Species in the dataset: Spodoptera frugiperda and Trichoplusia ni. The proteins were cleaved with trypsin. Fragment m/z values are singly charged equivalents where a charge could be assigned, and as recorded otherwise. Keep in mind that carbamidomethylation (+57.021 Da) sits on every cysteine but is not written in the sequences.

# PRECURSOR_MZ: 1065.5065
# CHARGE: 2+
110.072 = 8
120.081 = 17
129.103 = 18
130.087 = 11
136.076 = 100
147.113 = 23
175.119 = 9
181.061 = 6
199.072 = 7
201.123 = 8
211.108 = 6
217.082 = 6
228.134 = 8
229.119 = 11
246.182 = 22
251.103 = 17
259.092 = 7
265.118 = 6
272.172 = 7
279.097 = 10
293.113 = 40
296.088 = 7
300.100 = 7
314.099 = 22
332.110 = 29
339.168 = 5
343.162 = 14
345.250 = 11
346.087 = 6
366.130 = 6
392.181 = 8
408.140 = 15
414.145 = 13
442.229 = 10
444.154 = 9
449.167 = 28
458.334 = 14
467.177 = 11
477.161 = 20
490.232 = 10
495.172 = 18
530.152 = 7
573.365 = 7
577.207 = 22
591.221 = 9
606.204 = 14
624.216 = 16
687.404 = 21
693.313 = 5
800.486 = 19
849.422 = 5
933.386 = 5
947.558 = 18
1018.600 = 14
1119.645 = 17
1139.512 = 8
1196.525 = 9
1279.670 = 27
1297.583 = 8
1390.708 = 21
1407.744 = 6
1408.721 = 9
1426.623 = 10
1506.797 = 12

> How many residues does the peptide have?
The peptide has 18 residues.

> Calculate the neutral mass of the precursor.
Applying (m/z − 1.00728) × 2 yields 2128.998 Da.

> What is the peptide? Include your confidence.
#1 ESDYEVQCTAFLNDLVVK (confident)

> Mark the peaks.
120.081 (imm(F)), 129.103 (y1-H2O), 130.087 (y1-NH3), 136.076 (imm(Y)), 147.113 (y1), 199.072 (b2-H2O), 201.123 (int(EV-CO)), 211.108 (int(EV-H2O)), 217.082 (b2), 228.134 (int(VQ)), 229.119 (int(EV)), 246.182 (y2), 251.103 (int(DY-CO)), 265.118 (int(YE-CO)), 279.097 (int(DY)), 293.113 (int(YE)), 314.099 (b3-H2O), 332.110 (b3), 343.162 (int(LND)), 345.250 (y3), 366.130 (int(SDY)), 392.181 (int(YEV)), 408.140 (int(DYE)), 442.229 (int(NDLV)), 458.334 (y4), 467.177 (a4), 477.161 (b4-H2O), 490.232 (int(FLND)), 495.172 (b4), 573.365 (y5), 606.204 (b5-H2O), 624.216 (b5), 687.404 (y6), 800.486 (y7), 947.558 (y8), 1018.600 (y9), 1119.645 (y10), 1279.670 (y11), 1390.708 (y12-NH3), 1407.744 (y12), 1506.797 (y13)